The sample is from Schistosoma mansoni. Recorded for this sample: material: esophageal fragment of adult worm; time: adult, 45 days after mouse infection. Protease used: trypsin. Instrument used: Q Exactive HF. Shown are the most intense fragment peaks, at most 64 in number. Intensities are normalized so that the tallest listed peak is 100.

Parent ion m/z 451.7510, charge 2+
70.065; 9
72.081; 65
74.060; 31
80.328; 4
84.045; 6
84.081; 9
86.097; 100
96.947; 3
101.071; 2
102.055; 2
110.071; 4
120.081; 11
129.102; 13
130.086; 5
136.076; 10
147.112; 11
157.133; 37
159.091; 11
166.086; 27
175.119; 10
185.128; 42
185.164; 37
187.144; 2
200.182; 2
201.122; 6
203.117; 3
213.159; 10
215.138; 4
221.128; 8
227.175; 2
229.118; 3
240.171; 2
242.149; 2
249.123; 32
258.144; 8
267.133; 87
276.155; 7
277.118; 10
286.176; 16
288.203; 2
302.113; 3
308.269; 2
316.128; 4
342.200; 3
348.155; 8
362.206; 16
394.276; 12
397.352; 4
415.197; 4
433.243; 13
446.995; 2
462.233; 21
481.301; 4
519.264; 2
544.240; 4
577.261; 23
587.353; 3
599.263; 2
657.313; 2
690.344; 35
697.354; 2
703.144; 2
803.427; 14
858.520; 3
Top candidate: VLIDWEK [99%]
Modified residues: none; Molecular formula: C43H67N9O12; Calculated mass: 901.4909 Da; Explained intensity: 48%; Precursor neutral mass: 901.487 Da; Residues whose order the peaks leave open: none
What each peak is: 86.097 (immonium L/I), 72.081 (immonium V), 185.164 (a2), 690.344 (y5), 577.261 (y4), 462.233 (y3), 803.427 (y6), 129.102 (y1-H2O), 159.091 (immonium W), 147.112 (y1), 213.159 (b2), 84.081 (immonium K-NH3), 258.144 (y2-H2O), 276.155 (y2), 84.045 (immonium E-H2O), 201.122 (int. ID-CO), 130.086 (y1-NH3), 415.197 (int. IDW), 316.128 (int. WE), 544.240 (int. IDWE), 302.113 (int. DW), 342.200 (int. LID), 229.118 (int. ID), 102.055 (immonium E), 227.175 (int. LI)